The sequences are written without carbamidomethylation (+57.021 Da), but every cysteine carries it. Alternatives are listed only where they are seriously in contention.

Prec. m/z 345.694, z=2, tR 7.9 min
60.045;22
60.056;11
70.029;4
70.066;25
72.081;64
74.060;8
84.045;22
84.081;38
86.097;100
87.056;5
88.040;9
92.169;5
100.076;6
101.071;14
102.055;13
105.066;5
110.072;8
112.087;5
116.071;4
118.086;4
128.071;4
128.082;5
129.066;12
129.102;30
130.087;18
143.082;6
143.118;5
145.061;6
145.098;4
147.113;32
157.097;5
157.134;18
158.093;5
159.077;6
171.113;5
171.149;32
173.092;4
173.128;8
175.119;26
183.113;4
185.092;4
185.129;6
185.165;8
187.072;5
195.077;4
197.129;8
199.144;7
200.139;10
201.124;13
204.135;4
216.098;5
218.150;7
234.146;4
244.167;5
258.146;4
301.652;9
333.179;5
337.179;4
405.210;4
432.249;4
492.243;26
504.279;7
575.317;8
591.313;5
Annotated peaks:
m/z 147.113: y1 +K
m/z 204.135: y2 +G
m/z 405.210: y4 +NS
m/z 504.279: y5 +V
m/z 591.313: y6 +S
m/z 129.102: y1-H2O
m/z 130.087: y1-NH3
m/z 337.179: parent-NH3^2
m/z 60.045: S immonium
m/z 72.081: V immonium
m/z 84.081: K-NH3 immonium
m/z 87.056: N immonium
Candidate: VSVNSGK
Conf.: moderate, 70%
Other contenders: VSGNVSK, very weak, 15%
Observed mass: 689.373 Da

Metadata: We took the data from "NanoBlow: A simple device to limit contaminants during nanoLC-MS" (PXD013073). This sample is of Mus musculus origin. Experimental condition: material: brain tryptic digest; dose: 100 ng peptide injected. Enzyme: trypsin. The mass spectrometer used was Q Exactive, with HCD as the fragmentation method.